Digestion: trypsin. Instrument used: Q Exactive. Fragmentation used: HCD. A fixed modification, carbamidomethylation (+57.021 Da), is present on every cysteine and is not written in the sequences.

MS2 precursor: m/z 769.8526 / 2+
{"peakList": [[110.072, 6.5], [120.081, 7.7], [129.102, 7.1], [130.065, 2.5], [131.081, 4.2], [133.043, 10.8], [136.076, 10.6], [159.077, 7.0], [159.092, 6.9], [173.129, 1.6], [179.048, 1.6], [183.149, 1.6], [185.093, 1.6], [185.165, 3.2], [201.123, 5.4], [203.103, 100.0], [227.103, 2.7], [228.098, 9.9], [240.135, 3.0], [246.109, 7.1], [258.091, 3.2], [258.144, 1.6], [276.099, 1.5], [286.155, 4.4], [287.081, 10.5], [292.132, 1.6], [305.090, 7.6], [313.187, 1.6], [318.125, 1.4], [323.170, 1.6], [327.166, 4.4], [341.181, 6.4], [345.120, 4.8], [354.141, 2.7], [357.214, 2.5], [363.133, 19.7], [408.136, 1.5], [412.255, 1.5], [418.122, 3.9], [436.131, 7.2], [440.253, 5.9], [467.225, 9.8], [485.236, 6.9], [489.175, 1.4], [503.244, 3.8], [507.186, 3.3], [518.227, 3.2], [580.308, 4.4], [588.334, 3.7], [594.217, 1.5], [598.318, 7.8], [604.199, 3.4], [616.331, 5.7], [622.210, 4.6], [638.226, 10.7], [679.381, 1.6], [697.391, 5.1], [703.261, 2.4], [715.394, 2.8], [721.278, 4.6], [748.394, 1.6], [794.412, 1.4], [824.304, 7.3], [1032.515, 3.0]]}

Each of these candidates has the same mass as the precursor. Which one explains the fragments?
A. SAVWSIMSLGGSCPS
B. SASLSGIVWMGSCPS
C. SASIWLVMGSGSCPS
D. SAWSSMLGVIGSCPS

B, namely SASLSGIVWMGSCPS. Series b and y, matched ions: 6 for A, 11 for B, 7 for C and 5 for D.

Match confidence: near certain
Marked peaks: 203.103 y2 | 363.133 y3 | 507.186 y5 | 638.226 y6 | 824.304 y7 | 159.077 b2 | 246.109 b3 | 503.244 b6 | 616.331 b7 | 715.394 b8 | 1032.515 b10 | 185.093 y2-H2O | 345.120 y3-H2O | 489.175 y5-H2O | 228.098 b3-H2O | 341.181 b4-H2O | 485.236 b6-H2O | 598.318 b7-H2O | 697.391 b8-H2O | 131.081 a2 | 588.334 a7 | 173.129 int SL-CO | 201.123 int SL | 240.135 int LSG-H2O | 258.091 int CP | 258.144 int LSG | 276.099 int MGS | 286.155 int VW | 287.081 int GSC-H2O | 305.090 int GSC | 318.125 int WM | 357.214 int SGIV | 436.131 int MGSC | 133.043 imm. C(cam) | 159.092 imm. W